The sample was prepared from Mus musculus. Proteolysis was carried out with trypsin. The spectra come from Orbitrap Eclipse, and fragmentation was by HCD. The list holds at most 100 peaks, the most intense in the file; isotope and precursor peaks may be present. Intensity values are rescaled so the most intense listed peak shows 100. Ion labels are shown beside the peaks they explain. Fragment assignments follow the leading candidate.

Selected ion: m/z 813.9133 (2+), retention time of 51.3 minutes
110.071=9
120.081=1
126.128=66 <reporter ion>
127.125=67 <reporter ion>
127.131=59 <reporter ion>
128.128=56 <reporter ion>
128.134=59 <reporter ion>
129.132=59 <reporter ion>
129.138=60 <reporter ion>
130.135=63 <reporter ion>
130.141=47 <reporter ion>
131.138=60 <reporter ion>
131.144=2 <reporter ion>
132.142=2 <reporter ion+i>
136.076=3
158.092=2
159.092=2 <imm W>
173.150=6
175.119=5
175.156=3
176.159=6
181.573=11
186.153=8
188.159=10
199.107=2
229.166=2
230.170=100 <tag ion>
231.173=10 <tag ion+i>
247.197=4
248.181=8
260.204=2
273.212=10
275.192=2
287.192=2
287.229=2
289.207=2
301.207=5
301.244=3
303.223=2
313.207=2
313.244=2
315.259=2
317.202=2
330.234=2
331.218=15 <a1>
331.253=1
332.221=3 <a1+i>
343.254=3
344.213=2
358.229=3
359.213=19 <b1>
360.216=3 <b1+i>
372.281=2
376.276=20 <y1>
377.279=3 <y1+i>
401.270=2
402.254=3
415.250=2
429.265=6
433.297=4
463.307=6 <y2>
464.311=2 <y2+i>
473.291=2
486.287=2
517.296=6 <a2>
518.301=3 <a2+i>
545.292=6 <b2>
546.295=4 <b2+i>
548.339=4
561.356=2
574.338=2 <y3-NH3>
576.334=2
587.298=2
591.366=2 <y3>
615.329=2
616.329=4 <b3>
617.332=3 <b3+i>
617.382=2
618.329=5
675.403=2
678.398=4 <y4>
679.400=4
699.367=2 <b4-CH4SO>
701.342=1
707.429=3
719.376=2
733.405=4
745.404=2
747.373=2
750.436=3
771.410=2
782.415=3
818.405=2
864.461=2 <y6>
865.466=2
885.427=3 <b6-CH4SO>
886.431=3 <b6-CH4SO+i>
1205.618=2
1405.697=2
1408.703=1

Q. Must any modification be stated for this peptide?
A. Yes, the peptide has a TMT 6/10/11-plex tag on the N-terminus, oxidation on M4 and a TMT 6/10/11-plex tag on K10.

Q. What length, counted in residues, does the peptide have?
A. Number of residues: 10.

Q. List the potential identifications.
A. (tmt)-EWAM(ox)ADSQSK(tmt)
Estimated probability: 0.99